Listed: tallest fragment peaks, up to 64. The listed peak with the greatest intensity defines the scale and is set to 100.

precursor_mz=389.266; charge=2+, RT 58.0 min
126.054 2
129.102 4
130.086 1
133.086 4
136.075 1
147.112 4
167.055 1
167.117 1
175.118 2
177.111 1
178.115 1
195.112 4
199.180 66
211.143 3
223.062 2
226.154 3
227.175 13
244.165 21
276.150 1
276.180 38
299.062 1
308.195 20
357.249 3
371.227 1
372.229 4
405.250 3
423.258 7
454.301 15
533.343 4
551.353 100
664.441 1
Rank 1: IIPPLPK
Confidence in the match: almost certain, 99%
Competing matches: n/a
Mods: none; Share of listed intensity explained: 90%; Cleavages seen: 6 of 6; Species: Marchantia polymorpha; Precursor neutral mass: 776.517 Da; Residues the ladder does not order: none
Peak identities: 129.10 y1-H2O | 130.09 y1-NH3 | 147.11 y1 | 167.12 int(PP-CO) | 195.11 int(PP) | 199.18 a2 | 211.14 int(IP) | 226.15 y2-H2O | 227.18 b2 | 244.17 y2 | 276.18 y5(2+) | 308.20 int(IPP) | 357.25 y3 | 405.25 int(PPLP) | 454.30 y4 | 551.35 y5 | 664.44 y6

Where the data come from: In terms of species, the sample is from Marchantia polymorpha. Protein digestion was performed with trypsin. Instrument: Q Exactive Plus (fragmentation by HCD).